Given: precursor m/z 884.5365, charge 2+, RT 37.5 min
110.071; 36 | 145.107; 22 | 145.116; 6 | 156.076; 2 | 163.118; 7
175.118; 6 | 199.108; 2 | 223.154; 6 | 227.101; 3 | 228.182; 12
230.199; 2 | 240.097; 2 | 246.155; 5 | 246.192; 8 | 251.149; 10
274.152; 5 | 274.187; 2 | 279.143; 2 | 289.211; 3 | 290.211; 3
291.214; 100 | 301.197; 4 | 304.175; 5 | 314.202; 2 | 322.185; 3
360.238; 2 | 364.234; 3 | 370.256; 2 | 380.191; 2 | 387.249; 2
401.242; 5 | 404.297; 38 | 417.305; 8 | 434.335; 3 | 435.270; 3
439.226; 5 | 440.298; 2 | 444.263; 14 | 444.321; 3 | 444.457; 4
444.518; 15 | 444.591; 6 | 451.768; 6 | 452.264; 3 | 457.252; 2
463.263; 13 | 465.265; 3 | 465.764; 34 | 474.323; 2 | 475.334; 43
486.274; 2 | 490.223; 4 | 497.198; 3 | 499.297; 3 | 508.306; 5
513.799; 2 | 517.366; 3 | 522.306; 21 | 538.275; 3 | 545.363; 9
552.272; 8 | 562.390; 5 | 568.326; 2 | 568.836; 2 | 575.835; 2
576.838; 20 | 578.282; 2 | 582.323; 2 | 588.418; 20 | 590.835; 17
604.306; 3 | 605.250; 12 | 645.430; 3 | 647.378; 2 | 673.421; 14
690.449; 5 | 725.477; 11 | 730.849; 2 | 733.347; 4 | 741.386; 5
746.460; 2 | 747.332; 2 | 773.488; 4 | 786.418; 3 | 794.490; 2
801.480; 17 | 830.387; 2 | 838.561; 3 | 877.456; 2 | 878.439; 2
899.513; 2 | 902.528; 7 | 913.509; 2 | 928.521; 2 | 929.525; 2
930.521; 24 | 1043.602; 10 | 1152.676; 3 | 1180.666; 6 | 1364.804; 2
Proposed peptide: (itraq4)-K(itraq4)QQQELHLALK(itraq4)
Probability correct: 0.99
Other possibilities: none found
Modified residues: an iTRAQ 4-plex tag on the N-terminus, an iTRAQ 4-plex tag on K1 and an iTRAQ 4-plex tag on K11 | Theoretical neutral mass: 1767.0732 Da
Matched peaks:
- imm. H, 110.071
- tag ion, 145.107
- int LH-CO, 223.154
- int LH, 251.149
- y1-NH3, 274.187
- y1, 291.214
- int HLA, 322.185
- int LHL, 364.234
- int ELH, 380.191
- y2, 404.297
- b1, 417.305
- int LHLA, 435.270
- b5-NH3²⁺, 457.252
- b5²⁺, 465.764
- y3, 475.334
- a2, 517.366
- b6²⁺, 522.306
- b2, 545.363
- b7-NH3²⁺, 582.323
- y4, 588.418
- b7²⁺, 590.835
- a3, 645.430
- b8²⁺, 647.378
- b3, 673.421
- y5, 725.477
- a4, 773.488
- b4, 801.480
- y6, 838.561
- a5, 902.528
- b5, 930.521
- b6, 1043.602
- a7, 1152.676
- b7, 1180.666

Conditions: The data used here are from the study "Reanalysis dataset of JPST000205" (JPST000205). The biological material was derived from Homo sapiens. Recorded for this sample: strain: HCT116; material: cells; health: colorectal cancer; itraq mix: metastatic clone (116, 117) vs non-metastatic parent clone (114, 115). The protease here was trypsin. MS/MS acquired on LTQ Orbitrap Velos.